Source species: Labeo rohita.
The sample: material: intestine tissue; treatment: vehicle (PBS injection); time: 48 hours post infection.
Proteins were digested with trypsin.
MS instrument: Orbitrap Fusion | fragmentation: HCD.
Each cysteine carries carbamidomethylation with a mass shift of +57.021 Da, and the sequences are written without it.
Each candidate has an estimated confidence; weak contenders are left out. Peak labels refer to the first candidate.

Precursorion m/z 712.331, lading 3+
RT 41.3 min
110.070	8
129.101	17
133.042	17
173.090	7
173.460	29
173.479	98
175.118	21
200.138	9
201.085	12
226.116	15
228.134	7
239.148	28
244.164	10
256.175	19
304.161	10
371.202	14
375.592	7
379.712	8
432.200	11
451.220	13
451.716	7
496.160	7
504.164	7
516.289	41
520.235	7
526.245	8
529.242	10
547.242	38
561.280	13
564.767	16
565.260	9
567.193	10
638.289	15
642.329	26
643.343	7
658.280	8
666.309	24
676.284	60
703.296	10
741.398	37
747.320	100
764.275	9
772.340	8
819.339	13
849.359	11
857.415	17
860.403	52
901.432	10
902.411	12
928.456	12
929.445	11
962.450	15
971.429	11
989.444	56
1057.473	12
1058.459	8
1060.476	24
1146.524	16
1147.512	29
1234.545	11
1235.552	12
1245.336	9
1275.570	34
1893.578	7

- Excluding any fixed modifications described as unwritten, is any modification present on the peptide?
  No.

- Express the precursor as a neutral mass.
  Neutral mass: 2133.971 Da; formula: (m/z − 1.00728) × 3.

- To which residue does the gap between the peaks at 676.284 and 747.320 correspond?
  The spacing of 71.036 matches alanine (A), whose residue mass is 71.037.

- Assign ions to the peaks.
  C(cam) immonium 133.04
int(AE-CO) 173.09
y1 175.12
int(AE) 201.09
int(PQ) 226.12
b2-NH3 239.15
b2 256.18
y2 304.16
b6^2+ 371.20
b7^2+ 451.22
b4 516.29
y4 547.24
b10-H2O^2+ 564.77
b11^2+ 638.29
y5-H2O 658.28
y5 676.28
b6 741.40
y6 747.32
y7 860.40
b7 901.43
b8-NH3 971.43
y8 989.44
b9-H2O 1057.47
b9-NH3 1058.46
y9 1060.48
b10 1146.52
y10 1147.51
y11 1234.55
y11 13C 1235.55
b11 1275.57

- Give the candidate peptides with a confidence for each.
  VRPYPQCSSAELAENEER
Reliability: 99%
Other contenders: none in contention

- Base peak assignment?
  It is y6 at m/z 747.320: the last 6 residues (AENEER), charge 1+.

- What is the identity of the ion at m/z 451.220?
  The signal at m/z 451.220 is annotated b7^2+: the first 7 residues (VRPYPQC), charge 2+.

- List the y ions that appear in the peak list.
  y1, y2, y4, y5, y6, y7, y8, y9, y10 and y11.

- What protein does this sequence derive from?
  Phospholipid phosphatase 2 (H4Q32_000327, A0ABQ8LI69), residues 207 to 224.